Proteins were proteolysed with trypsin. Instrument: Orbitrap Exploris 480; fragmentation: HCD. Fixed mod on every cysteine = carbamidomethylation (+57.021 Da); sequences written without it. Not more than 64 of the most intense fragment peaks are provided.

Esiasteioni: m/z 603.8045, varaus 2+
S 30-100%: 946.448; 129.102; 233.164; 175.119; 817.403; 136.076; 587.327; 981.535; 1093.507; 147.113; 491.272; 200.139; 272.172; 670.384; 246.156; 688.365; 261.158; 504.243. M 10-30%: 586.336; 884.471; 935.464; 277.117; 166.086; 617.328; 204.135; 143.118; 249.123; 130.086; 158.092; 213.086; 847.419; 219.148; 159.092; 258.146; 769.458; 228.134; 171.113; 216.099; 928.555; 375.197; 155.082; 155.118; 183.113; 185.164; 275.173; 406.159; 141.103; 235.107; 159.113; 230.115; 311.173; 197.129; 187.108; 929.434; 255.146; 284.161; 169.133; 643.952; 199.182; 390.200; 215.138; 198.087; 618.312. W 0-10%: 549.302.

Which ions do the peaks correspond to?
158.092: y1-NH3
175.119: y1
233.164: a2
246.156: y2
261.158: b2
375.197: y3
390.200: b3
406.159: FEE internal
504.243: y4
617.328: y5
688.365: y6
817.403: y7
929.434: y8-NH3
946.448: y8
1093.507: y9

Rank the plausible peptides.
IFEEALEEAR (confidence 99%)

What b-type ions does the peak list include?
b2 and b3.

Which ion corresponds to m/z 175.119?
The peak at m/z 175.119 is the ion y1, which here means the last residue (R), charge 1+.

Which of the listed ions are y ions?
y1, y2, y3, y4, y5, y6, y7, y8 and y9.

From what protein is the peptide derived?
NADH-quinone oxidoreductase subunit F (nuoF, Q1LPV8), residues 140 to 149.